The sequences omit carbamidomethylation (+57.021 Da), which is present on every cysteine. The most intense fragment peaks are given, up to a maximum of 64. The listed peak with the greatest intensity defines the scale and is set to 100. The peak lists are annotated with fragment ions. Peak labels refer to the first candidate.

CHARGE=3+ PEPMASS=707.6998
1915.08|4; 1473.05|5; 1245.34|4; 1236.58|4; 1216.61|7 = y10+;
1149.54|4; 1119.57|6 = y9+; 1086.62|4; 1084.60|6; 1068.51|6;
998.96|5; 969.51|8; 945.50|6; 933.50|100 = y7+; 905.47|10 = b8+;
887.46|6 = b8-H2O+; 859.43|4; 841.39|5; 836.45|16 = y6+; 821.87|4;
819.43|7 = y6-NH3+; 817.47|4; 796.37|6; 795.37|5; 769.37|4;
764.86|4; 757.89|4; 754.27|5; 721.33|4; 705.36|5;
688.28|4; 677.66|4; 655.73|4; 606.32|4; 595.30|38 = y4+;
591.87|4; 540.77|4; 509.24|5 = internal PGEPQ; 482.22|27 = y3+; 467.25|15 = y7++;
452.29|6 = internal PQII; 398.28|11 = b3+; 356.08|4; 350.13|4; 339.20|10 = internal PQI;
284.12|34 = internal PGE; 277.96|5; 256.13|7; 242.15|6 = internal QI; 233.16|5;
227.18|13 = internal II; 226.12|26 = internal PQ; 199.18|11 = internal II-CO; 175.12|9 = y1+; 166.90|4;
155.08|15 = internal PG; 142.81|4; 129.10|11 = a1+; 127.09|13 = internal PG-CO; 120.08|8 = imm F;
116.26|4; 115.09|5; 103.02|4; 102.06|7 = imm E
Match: [+43.0058]-IIKTDFGSPGEPQIIFCR
Estimated probability: 80%
Next best: IIK[+43.0058]TDFGSPGEPQIIFCR 5%
Taxon: Homo sapiens
Precursor neutral mass: 2120.078 Da

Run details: Derived from Homo sapiens. Enzyme: trypsin. Fragmentation | HCD.